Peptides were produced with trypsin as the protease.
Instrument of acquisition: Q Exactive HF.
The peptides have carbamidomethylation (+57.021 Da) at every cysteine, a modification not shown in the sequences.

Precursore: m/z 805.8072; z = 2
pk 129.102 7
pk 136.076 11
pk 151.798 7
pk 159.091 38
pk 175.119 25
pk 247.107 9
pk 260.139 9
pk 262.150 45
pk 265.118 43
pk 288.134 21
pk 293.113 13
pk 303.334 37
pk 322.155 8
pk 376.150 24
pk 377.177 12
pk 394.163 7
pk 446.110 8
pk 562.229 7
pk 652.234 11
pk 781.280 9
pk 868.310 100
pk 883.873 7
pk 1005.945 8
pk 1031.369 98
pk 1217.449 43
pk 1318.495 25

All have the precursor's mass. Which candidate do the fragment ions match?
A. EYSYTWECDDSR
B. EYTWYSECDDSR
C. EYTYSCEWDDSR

It is B, EYTWYSECDDSR.

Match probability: 0.99
Assignments:
175.119,y1
262.150,y2
377.177,y3
652.234,y5
781.280,y6
868.310,y7
1031.369,y8
1217.449,y9
1318.495,y10
293.113,b2
394.163,b3
376.150,b3-18
562.229,b4-18
265.118,a2
260.139,int TW-28
288.134,int TW
136.076,imm(Y)
159.091,imm(W)